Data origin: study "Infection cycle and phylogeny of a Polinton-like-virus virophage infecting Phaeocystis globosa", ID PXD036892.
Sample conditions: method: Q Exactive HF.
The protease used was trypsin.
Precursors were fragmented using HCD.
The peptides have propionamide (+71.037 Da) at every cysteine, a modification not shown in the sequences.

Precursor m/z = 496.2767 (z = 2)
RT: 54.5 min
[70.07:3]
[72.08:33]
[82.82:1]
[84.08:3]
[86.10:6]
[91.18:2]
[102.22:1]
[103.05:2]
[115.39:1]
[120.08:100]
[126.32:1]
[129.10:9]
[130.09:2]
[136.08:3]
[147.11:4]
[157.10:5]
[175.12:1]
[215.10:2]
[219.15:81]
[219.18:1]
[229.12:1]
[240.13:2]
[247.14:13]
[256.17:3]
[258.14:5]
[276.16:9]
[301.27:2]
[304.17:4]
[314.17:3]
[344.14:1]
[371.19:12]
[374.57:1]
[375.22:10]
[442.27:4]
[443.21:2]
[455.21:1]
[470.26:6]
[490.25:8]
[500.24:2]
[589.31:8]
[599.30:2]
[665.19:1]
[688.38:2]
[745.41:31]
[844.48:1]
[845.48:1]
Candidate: FVGVVDVEK (99%)
Modifications: none
Theoretical neutral mass: 990.5386 Da
Precursor mass error: +0.3 ppm
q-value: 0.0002
Protein: Homoserine dehydrogenase (PANT1444_LOCUS6602, A0A7S0HGW6)
Residues: 352-360
Peak labels:
mz,ion
147.11,y1 +K
276.16,y2 +E
375.22,y3 +V
490.25,y4 +D
589.31,y5 +V
688.38,y6 +V
745.41,y7 +G
844.48,y8 +V
247.14,b2 +FV
304.17,b3 +G
129.10,y1-18
130.09,y1-17
258.14,y2-18
219.15,a2
157.10,internal VG
215.10,internal VD
229.12,internal VE
256.17,internal VGV
314.17,internal VVD
344.14,internal DVE
371.19,internal GVVD
443.21,internal VDVE
72.08,imm(V)
84.08,imm(K-17)
120.08,imm(F)
845.48,y8 isotope